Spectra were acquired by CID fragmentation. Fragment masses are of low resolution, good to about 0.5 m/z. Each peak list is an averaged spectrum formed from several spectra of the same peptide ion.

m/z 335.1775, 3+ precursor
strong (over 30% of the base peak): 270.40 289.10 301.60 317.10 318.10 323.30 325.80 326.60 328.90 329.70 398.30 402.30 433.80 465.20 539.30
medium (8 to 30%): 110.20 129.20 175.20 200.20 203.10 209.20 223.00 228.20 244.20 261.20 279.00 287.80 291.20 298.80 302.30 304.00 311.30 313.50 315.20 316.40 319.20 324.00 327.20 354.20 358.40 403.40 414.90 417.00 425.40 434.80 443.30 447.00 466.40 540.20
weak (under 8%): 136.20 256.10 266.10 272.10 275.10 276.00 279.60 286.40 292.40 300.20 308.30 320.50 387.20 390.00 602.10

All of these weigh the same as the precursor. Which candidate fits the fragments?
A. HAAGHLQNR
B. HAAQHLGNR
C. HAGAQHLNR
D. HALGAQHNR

The answer is C, HAGAQHLNR.

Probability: 0.99
Peaks accounted for:
175.20,y1
209.20,b2
266.10,b3
270.40,y4^2
272.10,y2-NH3
289.10,y2
301.60,b6^2
358.40,b7^2
398.30,y7^2
402.30,y3
403.40,y3 13C
433.80,y8^2
465.20,b5
466.40,b5 13C
539.30,y4
540.20,y4 13C
602.10,b6